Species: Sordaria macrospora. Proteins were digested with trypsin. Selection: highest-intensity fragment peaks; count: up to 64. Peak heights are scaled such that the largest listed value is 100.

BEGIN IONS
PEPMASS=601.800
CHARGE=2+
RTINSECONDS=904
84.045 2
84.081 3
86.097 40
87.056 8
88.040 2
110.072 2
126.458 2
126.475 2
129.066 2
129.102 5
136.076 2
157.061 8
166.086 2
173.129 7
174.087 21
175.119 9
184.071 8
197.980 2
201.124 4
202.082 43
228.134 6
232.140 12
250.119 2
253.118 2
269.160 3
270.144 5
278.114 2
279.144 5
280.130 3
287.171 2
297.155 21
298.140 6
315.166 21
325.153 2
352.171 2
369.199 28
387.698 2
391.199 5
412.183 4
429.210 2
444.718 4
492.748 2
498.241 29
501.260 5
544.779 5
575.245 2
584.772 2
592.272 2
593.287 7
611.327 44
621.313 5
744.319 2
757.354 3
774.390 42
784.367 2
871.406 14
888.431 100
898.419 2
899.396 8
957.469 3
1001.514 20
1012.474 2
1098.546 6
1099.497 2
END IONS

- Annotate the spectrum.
  175.119,y1
232.140,y2
369.199,y3
498.241,y4
611.327,y5
774.390,y6
387.698,y6^2+
888.431,y7
444.718,y7^2+
1001.514,y8
501.260,y8^2+
544.779,y9^2+
202.082,b2
315.166,b3
429.210,b4
592.272,b5
352.171,y3-NH3
871.406,y7-NH3
492.748,y8-NH3^2+
184.071,b2-H2O
297.155,b3-H2O
298.140,b3-NH3
412.183,b4-NH3
575.245,b5-NH3
87.056,a1
174.087,a2
287.171,a3
593.287,precursor-NH3^2+
173.129,int SI-CO
201.124,int SI
228.134,int IN
250.119,int NY-CO
278.114,int NY
391.199,int INY
84.045,immonium E-H2O
86.097,immonium L/I
110.072,immonium H
136.076,immonium Y

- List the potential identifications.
  NSINYLEHGR
Confidence: confident, 99%

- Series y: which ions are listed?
  y1, y2, y3, y4, y5, y6, y7, y8 and y9.

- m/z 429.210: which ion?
  m/z 429.210 is identified as b4, representing the first 4 residues (NSIN), charge 1+.